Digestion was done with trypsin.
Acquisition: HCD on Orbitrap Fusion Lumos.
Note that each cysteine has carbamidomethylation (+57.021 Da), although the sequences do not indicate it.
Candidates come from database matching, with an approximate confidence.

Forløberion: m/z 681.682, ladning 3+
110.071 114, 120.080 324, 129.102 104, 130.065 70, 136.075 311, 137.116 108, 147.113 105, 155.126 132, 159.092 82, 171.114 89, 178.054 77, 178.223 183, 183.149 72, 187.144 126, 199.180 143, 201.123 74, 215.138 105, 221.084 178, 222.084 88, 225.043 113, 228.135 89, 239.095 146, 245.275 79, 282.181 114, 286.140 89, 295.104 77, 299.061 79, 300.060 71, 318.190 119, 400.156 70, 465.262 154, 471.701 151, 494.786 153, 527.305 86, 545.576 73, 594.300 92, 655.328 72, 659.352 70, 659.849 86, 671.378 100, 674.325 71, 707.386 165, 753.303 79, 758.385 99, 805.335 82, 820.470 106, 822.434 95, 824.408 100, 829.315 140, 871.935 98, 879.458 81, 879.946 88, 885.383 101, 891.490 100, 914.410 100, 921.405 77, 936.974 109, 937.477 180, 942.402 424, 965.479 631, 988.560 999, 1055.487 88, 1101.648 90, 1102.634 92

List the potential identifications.
IGDQEFDHLPALLEFYK[Label:13C(6)15N(2)], probability 0.99

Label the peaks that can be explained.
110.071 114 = imm. H, 120.080 324 = imm. F, 129.102 104 = ?, 130.065 70 = ?, 136.075 311 = imm. Y, 137.116 108 = y1-18, 147.113 105 = ?, 155.126 132 = y1, 159.092 82 = ?, 171.114 89 = b2, 178.054 77 = ?, 178.223 183 = ?, 183.149 72 = ?, 187.144 126 = ?, 199.180 143 = ?, 201.123 74 = ?, 215.138 105 = ?, 221.084 178 = ?, 222.084 88 = ?, 225.043 113 = ?, 228.135 89 = ?, 239.095 146 = ?, 245.275 79 = ?, 282.181 114 = internal LPA, 286.140 89 = b3, 295.104 77 = ?, 299.061 79 = ?, 300.060 71 = ?, 318.190 119 = y2, 400.156 70 = ?, 465.262 154 = y3, 471.701 151 = b8^2+, 494.786 153 = y8^2+, 527.305 86 = ?, 545.576 73 = ?, 594.300 92 = y4, 655.328 72 = ?, 659.352 70 = ?, 659.849 86 = ?, 671.378 100 = internal PALLEF, 674.325 71 = ?, 707.386 165 = y5, 753.303 79 = ?, 758.385 99 = ?, 805.335 82 = b7, 820.470 106 = y6, 822.434 95 = ?, 824.408 100 = ?, 829.315 140 = ?, 871.935 98 = ?, 879.458 81 = y14^2+, 879.946 88 = ?, 885.383 101 = ?, 891.490 100 = y7, 914.410 100 = ?, 921.405 77 = ?, 936.974 109 = y15^2+, 937.477 180 = y15^2+ isotope, 942.402 424 = b8, 965.479 631 = y16^2+, 988.560 999 = y8, 1055.487 88 = b9, 1101.648 90 = y9, 1102.634 92 = ?

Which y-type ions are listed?
y1, y2, y3, y4, y5, y6, y7, y8, y9, y14, y15 and y16.

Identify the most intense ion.
The signal at m/z 988.560 corresponds to y8, namely the last 8 residues (PALLEFYK), charge 1+.

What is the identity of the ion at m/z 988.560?
The m/z 988.560 peak is y8, meaning the last 8 residues (PALLEFYK), charge 1+.